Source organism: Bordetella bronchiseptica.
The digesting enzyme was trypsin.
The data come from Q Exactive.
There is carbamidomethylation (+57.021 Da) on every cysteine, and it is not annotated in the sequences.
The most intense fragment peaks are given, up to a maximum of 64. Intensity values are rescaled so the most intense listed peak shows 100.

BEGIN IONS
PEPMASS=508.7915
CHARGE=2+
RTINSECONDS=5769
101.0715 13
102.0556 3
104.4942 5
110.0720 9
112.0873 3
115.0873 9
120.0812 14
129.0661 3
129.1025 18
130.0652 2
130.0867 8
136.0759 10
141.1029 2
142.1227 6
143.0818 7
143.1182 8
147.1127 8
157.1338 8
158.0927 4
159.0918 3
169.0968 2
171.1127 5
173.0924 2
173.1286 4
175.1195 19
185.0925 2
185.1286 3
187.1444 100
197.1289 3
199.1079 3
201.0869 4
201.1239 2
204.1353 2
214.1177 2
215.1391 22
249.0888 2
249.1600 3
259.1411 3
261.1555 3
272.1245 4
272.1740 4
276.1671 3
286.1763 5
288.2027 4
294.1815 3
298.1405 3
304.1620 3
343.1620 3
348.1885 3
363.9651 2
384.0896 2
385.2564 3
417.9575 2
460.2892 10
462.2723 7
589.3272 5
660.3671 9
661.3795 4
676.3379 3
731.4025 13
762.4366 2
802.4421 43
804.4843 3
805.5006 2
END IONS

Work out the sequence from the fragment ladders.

Precursor m/z = 508.7915, charge = 2+, neutral mass = 1015.568 Da.

The y-ion series, read from the C-terminus, with a start of 19.018 (water plus a proton):
y1 175.1195: +156.1017 = R
y2 276.1671: +101.0476 = T
y4 460.2892: +184.1221 = possibly A + L/I
y5 589.3272: +129.0380 = E
y6 660.3671: +71.0399 = A
y7 731.4025: +71.0354 = A
y8 802.4421: +71.0396 = A
Delta mass, final y ion to intact peptide (MH+): 214.13 = possibly L/I + T

b ions: N-terminus first, starting mass one proton (1.007):
b2 215.1391: +214.1318 = possibly L/I + T
b3 286.1763: +71.0372 = A

That gives (214.1318 Da)AAAE(184.1221 Da)TR; these steps do not settle the rest.

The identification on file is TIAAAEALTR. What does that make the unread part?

Gap 214.1318 -> TI (214.132)
Gap 184.1221 -> AL (184.121)
Its calculated mass is 1015.566 Da, and the precursor gives 1015.568.

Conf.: 99%
Fragment ions: y1 at 175.1195 | y2 at 276.1671 | y4 at 460.2892 | y5 at 589.3272 | y6 at 660.3671 | y7 at 731.4025 | y8 at 802.4421 | b2 at 215.1391 | b3 at 286.1763 | y1-NH3 at 158.0927 | y2-NH3 at 259.1411 | b2-H2O at 197.1289 | a2 at 187.1444 | int. AA-CO at 115.0873 | int. AA at 143.0818 | int. IA-CO at 157.1338 | int. AE-CO at 173.0924 | int. IA at 185.1286 | int. AE at 201.0869 | int. AAA at 214.1177 | int. AAE at 272.1245 | int. AAAE at 343.1620 | immonium E at 102.0556 | immonium R-NH3 at 112.0873